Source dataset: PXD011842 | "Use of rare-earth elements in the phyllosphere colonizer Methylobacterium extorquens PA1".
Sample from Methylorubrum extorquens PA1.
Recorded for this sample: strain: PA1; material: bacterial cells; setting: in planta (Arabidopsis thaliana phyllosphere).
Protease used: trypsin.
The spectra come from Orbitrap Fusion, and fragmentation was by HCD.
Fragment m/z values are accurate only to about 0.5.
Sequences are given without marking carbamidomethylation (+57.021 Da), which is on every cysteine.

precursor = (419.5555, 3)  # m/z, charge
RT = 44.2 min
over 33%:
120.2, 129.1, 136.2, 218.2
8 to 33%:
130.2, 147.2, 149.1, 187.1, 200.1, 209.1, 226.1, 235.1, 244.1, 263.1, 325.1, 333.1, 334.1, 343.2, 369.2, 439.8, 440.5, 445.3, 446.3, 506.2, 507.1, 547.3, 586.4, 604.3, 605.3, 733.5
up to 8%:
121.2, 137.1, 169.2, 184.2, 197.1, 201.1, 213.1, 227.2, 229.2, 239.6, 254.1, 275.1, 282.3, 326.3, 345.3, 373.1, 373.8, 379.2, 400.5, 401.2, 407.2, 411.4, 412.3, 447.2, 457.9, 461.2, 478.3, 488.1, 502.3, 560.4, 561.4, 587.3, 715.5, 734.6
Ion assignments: immonium F = 120.2, y1-H2O = 129.1, immonium Y = 136.2, y1 = 147.2, y2-H2O = 200.1, y2 = 218.2, b2-H2O = 226.1, b2 = 244.1, b3-H2O = 325.1, y3 = 333.1, b3 = 343.2, y4 = 446.3, y8(2+) = 457.9, b4 = 506.2, b4+i = 507.1, y5 = 547.3, y6-H2O = 586.4, y6 = 604.3, y6+i = 605.3
First choice: DKVYFGTLDAK, 99%
Mods: none | Molecular formula: C58H89N13O18 | Calculated mass: 1255.6449 Da | Error: -0.1 ppm | Matched intensity: 61% | Backbone bonds with an ion: 9 of 10 | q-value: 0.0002 | Observed mass: 1255.645 Da | Residues the ladder does not order: D1-K2